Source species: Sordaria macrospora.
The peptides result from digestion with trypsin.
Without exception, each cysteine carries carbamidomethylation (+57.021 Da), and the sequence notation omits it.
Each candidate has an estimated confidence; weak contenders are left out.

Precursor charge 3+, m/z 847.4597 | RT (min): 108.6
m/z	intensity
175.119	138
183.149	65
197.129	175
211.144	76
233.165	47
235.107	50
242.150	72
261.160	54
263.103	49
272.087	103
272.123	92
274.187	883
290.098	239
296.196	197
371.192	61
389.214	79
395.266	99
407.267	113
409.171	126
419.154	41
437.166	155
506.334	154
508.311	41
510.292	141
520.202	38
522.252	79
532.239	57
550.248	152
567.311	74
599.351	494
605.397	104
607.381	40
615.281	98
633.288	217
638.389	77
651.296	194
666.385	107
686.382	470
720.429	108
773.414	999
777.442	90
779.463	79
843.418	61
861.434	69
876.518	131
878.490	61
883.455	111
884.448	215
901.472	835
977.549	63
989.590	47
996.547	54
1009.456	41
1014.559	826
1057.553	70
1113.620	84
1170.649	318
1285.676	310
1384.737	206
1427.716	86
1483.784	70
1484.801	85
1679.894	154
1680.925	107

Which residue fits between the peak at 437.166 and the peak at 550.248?
A gap of 113.082 fits leucine or isoleucine (L/I), residue mass 113.084.

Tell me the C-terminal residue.
Arginine (R)

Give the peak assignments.
175.119 is y(1) +R, 274.187 is y(2) +V, 389.214 is y(3) +D, 599.351 is y(5) +PI, 686.382 is y(6) +S, 773.414 is y(7) +S, 901.472 is y(8) +Q, 1014.559 is y(9) +I, 1113.620 is y(10) +V, 1170.649 is y(11) +G, 1285.676 is y(12) +D, 1384.737 is y(13) +V, 290.098 is b(3) +SSD, 437.166 is b(4) +F, 550.248 is b(5) +L, 651.296 is b(6) +T, 861.434 is b(8) +PL, 1057.553 is b(10) +PV, 883.455 is y(8)-H2O, 884.448 is y(8)-NH3, 996.547 is y(9)-H2O, 272.087 is b(3)-H2O, 419.154 is b(4)-H2O, 532.239 is b(5)-H2O, 633.288 is b(6)-H2O, 843.418 is b(8)-H2O, 409.171 is a(4), 522.252 is a(5), 183.149 is internal PL-CO, 197.129 is internal PV, 211.144 is internal PL, 233.165 is internal FL-CO, 235.107 is internal DF-CO, 242.150 is internal IQ, 261.160 is internal FL, 263.103 is internal DF, 272.123 is internal VDG, 296.196 is internal PVV, 371.192 is internal VVDG, 395.266 is internal PVVV, 407.267 is internal PLPV, 506.334 is internal PLPVV, 510.292 is internal PVVVD, 567.311 is internal PVVVDG, 605.397 is internal PLPVVV

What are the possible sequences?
{"SSDFLTPLPVVVDGVIQSSPIDVR": 0.99}

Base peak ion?
For m/z 773.414, the assignment is y(7): the last 7 residues (SSPIDVR), charge 1+.

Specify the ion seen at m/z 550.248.
m/z 550.248 = b(5); the first 5 residues (SSDFL), charge 1+.

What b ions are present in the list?
b3, b4, b5, b6, b8 and b10.

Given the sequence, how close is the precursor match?
+1.5 ppm, based on a calculated m/z of 847.4584.